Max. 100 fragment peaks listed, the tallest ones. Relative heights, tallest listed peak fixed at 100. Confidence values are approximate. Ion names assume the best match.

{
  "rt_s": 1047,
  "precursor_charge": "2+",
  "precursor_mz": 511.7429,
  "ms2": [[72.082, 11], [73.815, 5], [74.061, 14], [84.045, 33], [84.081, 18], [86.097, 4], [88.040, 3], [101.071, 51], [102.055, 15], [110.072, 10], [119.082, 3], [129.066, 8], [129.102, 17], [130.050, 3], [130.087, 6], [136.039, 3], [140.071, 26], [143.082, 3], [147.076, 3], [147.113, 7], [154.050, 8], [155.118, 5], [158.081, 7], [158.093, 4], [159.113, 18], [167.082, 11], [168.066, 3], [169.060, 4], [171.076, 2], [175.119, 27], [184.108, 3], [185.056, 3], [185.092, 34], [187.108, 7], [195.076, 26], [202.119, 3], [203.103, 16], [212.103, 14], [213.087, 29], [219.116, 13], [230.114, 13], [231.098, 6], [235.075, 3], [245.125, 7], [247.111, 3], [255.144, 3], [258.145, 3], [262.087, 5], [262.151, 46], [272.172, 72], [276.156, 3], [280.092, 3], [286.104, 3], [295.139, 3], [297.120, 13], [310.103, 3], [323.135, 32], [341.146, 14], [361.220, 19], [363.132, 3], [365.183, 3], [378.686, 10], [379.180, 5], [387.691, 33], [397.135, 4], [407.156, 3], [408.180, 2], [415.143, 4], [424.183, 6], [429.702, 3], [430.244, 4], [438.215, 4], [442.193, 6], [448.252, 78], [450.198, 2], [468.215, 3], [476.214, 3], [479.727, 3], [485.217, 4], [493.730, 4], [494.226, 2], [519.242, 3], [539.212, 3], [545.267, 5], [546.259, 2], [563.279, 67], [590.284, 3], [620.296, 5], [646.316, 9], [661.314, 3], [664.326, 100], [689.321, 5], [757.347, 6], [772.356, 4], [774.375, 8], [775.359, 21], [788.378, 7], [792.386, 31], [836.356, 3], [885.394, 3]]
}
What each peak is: {"V immonium": 72.082, "T immonium": 74.061, "E-H2O immonium": 84.045, "D immonium": 88.040, "Q immonium": 101.071, "a1": 102.055, "y1-NH3": 158.093, "int(SV-CO)": 159.113, "y1": 175.119, "int(SV)": 187.108, "int(TQ-CO)": 202.119, "a2": 203.103, "int(TQ-H2O)": 212.103, "b2-H2O": 213.087, "int(TQ)": 230.114, "b2": 231.098, "y2-NH3": 245.125, "y2": 262.151, "b3-H2O": 341.146, "y3": 361.220, "y7-H2O++": 387.691, "y4-H2O": 430.244, "y8-H2O++": 438.215, "b4-H2O": 442.193, "y4": 448.252, "y5-H2O": 545.267, "y5": 563.279, "y6-H2O": 646.316, "y6": 664.326, "y7-H2O": 774.375, "y7-NH3": 775.359, "y7": 792.386}
Leading candidate: ETQTDSVSR
Chance of being right: 0.99
Mods: none
Monoisotopic mass: 1021.4676 Da
Precursor mass error: +3.5 ppm
Matched intensity: 59%
Bonds covered: 7 of 8
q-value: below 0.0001
From protein: Protein phosphatase 1 regulatory subunit 12A (Ppp1r12a, Q9DBR7)
Protein's organism: Mus musculus
Precursor neutral mass: 1021.471 Da

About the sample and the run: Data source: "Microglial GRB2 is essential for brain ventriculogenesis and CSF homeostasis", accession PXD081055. The biological source of the sample is Mus musculus. Recorded for this sample: material: whole brain; genotype: microglia-specific Grb2 knockout (Cx3cr1-Cre Grb2 fl/fl); health: hydrocephalus. Peptides were produced with trypsin as the protease. Setup: Q Exactive Plus, HCD.